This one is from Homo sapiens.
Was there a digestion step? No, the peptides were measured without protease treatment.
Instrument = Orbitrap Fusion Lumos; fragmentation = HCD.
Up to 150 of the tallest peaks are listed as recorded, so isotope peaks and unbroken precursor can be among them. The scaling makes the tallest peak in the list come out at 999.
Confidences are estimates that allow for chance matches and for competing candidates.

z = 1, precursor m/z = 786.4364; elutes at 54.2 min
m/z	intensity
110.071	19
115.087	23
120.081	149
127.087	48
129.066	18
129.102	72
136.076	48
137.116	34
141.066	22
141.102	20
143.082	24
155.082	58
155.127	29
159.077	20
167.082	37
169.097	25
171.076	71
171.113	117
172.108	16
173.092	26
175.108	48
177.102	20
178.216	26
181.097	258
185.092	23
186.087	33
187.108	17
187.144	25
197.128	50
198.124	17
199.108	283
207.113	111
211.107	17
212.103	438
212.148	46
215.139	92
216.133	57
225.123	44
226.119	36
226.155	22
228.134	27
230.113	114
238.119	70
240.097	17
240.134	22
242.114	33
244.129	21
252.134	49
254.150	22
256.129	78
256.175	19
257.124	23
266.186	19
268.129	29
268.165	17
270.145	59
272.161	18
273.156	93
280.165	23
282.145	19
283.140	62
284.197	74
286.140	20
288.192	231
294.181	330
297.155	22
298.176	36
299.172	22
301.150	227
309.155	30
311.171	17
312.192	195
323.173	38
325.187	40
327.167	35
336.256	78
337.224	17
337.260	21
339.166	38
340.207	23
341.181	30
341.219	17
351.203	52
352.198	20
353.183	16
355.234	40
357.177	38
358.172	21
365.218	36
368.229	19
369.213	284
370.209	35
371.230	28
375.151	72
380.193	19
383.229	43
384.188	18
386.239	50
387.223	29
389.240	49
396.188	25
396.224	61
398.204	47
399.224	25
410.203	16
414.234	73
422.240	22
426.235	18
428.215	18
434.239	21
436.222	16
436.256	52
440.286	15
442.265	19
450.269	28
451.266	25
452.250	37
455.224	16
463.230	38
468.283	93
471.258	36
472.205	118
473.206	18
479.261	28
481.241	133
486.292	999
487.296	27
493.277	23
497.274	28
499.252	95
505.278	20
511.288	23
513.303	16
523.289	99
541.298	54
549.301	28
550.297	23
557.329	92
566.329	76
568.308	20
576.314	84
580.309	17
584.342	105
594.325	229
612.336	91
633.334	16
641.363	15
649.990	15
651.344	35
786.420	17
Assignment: GTAAPTIGV
Certainty: 99%
Chemical formula: C34H59N9O12; Calculated monoisotopic mass: 785.4283 Da; Error: +1.0 ppm; Intensity explained: 44%; Bond coverage: 6 of 8; Residues the ladder does not order: G1-T2, G8-V9
Identified fragments:
175.108  y2
288.192  y3
389.240  y4
486.292  y5
557.329  y6
159.077  b2
230.113  b3
301.150  b4
398.204  b5
499.252  b6
612.336  b7
371.230  y4-H2O
468.283  y5-H2O
283.140  b4-H2O
380.193  b5-H2O
481.241  b6-H2O
594.325  b7-H2O
651.344  b8-H2O
273.156  a4
370.209  a5
471.258  a6
584.342  a7
226.119  int(TAA-H2O)
240.134  int(AAP)
244.129  int(TAA)
252.134  int(APT-H2O)
254.150  int(TIG-H2O)
270.145  int(APT)
272.161  int(TIG)
294.181  int(PTI-H2O)
312.192  int(PTI)
341.181  int(TAAP)
369.213  int(PTIG)
383.229  int(APTI)
487.296  y5 13C